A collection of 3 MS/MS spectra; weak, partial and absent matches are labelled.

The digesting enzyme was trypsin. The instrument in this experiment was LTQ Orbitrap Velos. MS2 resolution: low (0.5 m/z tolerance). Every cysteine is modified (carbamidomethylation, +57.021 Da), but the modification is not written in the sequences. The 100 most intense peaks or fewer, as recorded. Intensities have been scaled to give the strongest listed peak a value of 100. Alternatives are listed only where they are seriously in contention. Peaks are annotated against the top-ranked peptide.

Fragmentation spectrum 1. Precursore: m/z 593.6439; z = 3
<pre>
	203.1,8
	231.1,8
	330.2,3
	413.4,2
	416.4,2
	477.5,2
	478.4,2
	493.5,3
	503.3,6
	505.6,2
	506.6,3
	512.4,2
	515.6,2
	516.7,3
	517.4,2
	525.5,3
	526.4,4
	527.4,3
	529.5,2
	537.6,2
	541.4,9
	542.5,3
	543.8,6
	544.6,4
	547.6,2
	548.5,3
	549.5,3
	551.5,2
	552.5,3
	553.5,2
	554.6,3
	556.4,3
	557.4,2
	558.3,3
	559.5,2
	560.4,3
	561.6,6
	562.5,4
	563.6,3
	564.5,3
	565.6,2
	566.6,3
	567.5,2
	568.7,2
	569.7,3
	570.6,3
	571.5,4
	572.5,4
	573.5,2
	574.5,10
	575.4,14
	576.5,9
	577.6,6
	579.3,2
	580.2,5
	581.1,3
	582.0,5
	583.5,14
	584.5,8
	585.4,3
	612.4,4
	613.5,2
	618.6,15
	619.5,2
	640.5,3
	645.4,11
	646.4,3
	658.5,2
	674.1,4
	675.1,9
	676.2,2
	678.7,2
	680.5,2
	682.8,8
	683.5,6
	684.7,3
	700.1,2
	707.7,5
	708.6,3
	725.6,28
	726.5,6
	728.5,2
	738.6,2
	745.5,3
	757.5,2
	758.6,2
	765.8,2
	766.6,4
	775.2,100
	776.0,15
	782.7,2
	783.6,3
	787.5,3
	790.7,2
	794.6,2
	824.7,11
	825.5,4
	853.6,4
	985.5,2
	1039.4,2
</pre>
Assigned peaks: no assignments
Proposed peptide: no confident match
Observed mass: 1777.910 Da

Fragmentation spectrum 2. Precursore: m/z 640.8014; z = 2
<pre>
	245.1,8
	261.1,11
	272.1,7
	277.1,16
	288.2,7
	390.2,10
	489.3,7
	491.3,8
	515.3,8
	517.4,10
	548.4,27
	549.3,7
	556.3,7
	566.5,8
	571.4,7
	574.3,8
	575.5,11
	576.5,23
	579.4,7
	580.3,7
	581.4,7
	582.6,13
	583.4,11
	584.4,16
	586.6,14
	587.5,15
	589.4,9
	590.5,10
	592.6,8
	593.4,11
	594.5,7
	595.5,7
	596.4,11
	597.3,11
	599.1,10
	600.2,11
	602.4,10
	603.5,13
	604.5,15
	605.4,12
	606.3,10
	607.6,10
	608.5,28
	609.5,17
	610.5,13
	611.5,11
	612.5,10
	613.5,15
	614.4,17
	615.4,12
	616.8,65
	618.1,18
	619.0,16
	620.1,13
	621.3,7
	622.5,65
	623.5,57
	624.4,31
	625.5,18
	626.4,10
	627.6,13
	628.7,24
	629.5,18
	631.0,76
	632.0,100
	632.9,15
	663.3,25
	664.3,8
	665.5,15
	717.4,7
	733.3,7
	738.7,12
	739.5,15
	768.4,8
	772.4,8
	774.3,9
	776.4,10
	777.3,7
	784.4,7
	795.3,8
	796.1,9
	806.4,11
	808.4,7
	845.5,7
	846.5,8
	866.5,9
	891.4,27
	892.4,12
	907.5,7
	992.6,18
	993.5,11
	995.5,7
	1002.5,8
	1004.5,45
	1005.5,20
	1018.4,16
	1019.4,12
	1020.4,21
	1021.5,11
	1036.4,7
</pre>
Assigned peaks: 261.1 [y2], 491.3 [y4], 663.3 [y6], 776.4 [y7], 1004.5 [y9], 584.4 [y10²⁺], 277.1 [b2], 733.3 [b6], 1020.4 [b9], 772.4 [b7-H2O], 1002.5 [b9-H2O], 390.2 [y3 or b3], 891.4 [y8 or b8], 632.0 [parent-H2O²⁺], 664.3 [y6+i], 1005.5 [y9+i], 1021.5 [b9+i]
Proposed peptide: IM[+31.9898]IDLDGTENK
Confidence in the match: 90%
Modifications: dioxidation on M2
Calculated mass: 1279.5966 Da
Observed mass: 1279.588 Da

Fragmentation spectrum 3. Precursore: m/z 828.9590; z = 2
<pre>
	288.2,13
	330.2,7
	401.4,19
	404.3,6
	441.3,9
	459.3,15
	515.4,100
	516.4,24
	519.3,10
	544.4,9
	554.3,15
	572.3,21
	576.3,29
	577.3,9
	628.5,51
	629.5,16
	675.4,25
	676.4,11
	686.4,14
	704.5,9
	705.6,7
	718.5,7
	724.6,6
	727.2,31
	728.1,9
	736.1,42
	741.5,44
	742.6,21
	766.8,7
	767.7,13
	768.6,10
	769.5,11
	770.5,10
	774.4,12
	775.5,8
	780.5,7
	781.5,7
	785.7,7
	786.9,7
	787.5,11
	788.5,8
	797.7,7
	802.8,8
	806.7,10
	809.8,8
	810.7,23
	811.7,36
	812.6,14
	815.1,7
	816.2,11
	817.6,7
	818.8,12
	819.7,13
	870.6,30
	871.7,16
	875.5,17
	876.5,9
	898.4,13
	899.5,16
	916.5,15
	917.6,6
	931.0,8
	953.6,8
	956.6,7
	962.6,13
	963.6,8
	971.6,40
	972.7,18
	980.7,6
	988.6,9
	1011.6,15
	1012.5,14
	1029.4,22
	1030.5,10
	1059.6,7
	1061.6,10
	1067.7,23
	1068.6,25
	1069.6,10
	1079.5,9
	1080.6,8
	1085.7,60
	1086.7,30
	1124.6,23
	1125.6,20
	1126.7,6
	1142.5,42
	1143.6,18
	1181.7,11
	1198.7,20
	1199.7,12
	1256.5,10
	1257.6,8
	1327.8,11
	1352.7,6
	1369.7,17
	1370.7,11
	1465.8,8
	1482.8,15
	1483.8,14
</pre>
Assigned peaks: 288.2 [y2], 401.4 [y3], 515.4 [y4], 628.5 [y5], 741.5 [y6], 870.6 [y7], 971.6 [y8], 1085.7 [y9], 1198.7 [y10], 1327.8 [y11], 736.1 [y12²⁺], 785.7 [y13²⁺], 330.2 [b3], 459.3 [b4], 572.3 [b5], 686.4 [b6], 787.5 [b7], 916.5 [b8], 1029.4 [b9], 1142.5 [b10], 1256.5 [b11], 1369.7 [b12], 1482.8 [b13], 724.6 [y6-NH3], 953.6 [y8-H2O], 1067.7 [y9-H2O], 1068.6 [y9-NH3], 1181.7 [y10-NH3], 441.3 [b4-H2O], 554.3 [b5-H2O], 769.5 [b7-H2O], 898.4 [b8-H2O], 899.5 [b8-NH3], 1011.6 [b9-H2O], 1124.6 [b10-H2O], 1352.7 [b12-NH3], 1465.8 [b13-NH3], 544.4 [a5], 516.4 [y4+i], 629.5 [y5+i], 742.6 [y6+i], 871.7 [y7+i], 917.6 [b8+i], 972.7 [y8+i], 1030.5 [b9+i], 1069.6 [y9-NH3+i], 1086.7 [y9+i], 1143.6 [b10+i], 1199.7 [y10+i], 1257.6 [b11+i], 1370.7 [b12+i], 1483.8 [b13+i]
Proposed peptide: SVE[+14.0157]ELNTELLNLLR
Confidence in the match: 85%
Modifications: methylation on E3
Calculated mass: 1655.9094 Da
Observed mass: 1655.903 Da